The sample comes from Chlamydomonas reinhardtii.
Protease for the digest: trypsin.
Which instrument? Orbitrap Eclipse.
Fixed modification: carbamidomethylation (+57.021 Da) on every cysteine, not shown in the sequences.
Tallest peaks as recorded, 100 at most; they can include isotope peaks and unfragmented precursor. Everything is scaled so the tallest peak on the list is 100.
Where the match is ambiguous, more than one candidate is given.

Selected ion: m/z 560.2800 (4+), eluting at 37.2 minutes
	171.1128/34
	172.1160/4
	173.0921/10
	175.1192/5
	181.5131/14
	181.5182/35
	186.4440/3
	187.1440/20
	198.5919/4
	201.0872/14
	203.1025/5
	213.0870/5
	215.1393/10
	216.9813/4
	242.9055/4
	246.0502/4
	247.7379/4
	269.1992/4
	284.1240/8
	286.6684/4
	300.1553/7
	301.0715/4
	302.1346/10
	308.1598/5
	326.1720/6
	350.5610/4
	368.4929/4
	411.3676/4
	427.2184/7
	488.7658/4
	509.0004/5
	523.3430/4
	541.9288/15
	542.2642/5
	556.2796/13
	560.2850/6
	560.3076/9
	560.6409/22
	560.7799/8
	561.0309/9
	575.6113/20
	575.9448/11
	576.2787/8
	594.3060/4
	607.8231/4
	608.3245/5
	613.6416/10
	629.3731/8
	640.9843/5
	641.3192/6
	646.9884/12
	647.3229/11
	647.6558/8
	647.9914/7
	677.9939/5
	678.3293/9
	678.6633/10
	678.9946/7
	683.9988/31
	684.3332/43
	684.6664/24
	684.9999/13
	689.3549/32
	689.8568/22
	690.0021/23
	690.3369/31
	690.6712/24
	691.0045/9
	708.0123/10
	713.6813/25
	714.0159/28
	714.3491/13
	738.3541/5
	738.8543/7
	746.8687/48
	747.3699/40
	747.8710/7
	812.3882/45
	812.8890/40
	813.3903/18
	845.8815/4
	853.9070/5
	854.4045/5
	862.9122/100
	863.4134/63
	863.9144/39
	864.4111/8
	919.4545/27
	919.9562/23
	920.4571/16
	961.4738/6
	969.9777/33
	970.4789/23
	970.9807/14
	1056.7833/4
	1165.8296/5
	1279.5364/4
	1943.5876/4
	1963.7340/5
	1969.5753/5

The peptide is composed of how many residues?
Peptide length = 18 residues.

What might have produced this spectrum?
VAETLTMDYYREHNLQVR
P(correct): 0.99
Could also be: n/a

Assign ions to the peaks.
b2 = 171.1128 | b2 iso1 = 172.1160 | int(AE-CO) = 173.0921 | y1 = 175.1192 | int(TL-CO) = 187.1440 | int(AE) = 201.0872 | int(TL) = 215.1393 | int(AET-H2O) = 284.1240 | b3 = 300.1553 | int(AET) = 302.1346 | y12+++ = 541.9288 | y12+++ iso1 = 542.2642 | y13+++ = 575.6113 | y13+++ iso1 = 575.9448 | y13+++ iso2 = 576.2787 | y9++ = 607.8231 | y9++ iso1 = 608.3245 | y5 = 629.3731 | y15+++ = 646.9884 | y15+++ iso1 = 647.3229 | y15+++ iso2 = 647.6558 | y15+++ iso3 = 647.9914 | y10++ = 689.3549 | y10++ iso1 = 689.8568 | y16+++ = 690.0021 | y16+++ iso1 = 690.3369 | y16+++ iso2 = 690.6712 | y16+++ iso3 = 691.0045 | y17+++ = 713.6813 | y17+++ iso1 = 714.0159 | y17+++ iso2 = 714.3491 | y11-NH3++ = 738.3541 | y11-NH3++ iso1 = 738.8543 | y11++ = 746.8687 | y11++ iso1 = 747.3699 | y11++ iso2 = 747.8710 | y12++ = 812.3882 | y12++ iso1 = 812.8890 | y12++ iso2 = 813.3903 | y13-H2O++ = 853.9070 | y13-H2O++ iso1 = 854.4045 | y13++ = 862.9122 | y13++ iso1 = 863.4134 | y13++ iso2 = 863.9144 | y13++ iso3 = 864.4111 | y14++ = 919.4545 | y14++ iso1 = 919.9562 | y14++ iso2 = 920.4571 | y15-NH3++ = 961.4738 | y15++ = 969.9777 | y15++ iso1 = 970.4789 | y15++ iso2 = 970.9807